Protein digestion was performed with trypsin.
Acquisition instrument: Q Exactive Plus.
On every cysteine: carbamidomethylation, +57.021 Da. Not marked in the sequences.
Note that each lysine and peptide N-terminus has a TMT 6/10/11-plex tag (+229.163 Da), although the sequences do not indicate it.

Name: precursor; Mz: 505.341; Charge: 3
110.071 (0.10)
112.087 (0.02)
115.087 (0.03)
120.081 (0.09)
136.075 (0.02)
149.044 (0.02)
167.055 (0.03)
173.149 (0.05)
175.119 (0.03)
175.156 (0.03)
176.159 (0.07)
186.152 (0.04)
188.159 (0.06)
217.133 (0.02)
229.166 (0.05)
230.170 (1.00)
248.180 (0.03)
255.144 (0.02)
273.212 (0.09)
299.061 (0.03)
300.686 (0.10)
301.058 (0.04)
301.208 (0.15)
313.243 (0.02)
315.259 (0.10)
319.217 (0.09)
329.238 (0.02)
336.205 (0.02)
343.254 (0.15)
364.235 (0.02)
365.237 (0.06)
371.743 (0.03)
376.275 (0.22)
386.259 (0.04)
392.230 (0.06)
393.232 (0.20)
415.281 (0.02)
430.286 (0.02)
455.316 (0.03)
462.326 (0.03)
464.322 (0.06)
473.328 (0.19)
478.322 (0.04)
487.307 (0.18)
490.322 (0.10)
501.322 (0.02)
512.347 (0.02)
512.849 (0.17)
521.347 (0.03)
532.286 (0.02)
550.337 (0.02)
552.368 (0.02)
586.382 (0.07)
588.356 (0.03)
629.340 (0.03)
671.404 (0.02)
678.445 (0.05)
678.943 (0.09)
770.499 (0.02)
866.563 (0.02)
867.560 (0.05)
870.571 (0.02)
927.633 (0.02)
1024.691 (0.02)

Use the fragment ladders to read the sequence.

Converting the precursor at m/z 505.341 (3+) to neutral mass gives 1513.001 Da.

y ladder, starting at 19.018 for water plus a proton, read from the C-terminus:
y1 376.275: +357.257 = K(+229.16)
y2 473.328: +97.053 = P
y4 927.633: +454.305 = a gap, perhaps K(+229.16) + P
y5 1024.691: +97.058 = P
What is left from the last y ion to MH+: 489.32 = a gap, perhaps F + L/I, after taking off the terminal +229.16

In the b series, reading runs from the N-terminus and begins at a proton (1.007):
b1 343.254: +342.247 = L/I with the terminal +229.16
b2 490.322: +147.068 = F

The steps fix LFP{454.305}PK, where a mass stands for residues that they leave open. L stands for leucine or isoleucine, which have the same mass.

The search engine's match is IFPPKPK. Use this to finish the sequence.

Gap 454.305 -> PK(+229.16) (454.311)
Peptide mass: 1513.000 Da (calculated).

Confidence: confident, 98%
Annotation: immonium F 120.081, tag ion 230.170, a1 315.259, b1 343.254, y1 376.275, y2-H2O 455.316, a2 462.326, y4^2 464.322, y2 473.328, b2 490.322, y5^2 512.849, b5^2 521.347, int. PPK 552.368, y6^2 586.382, y4 927.633, y5 1024.691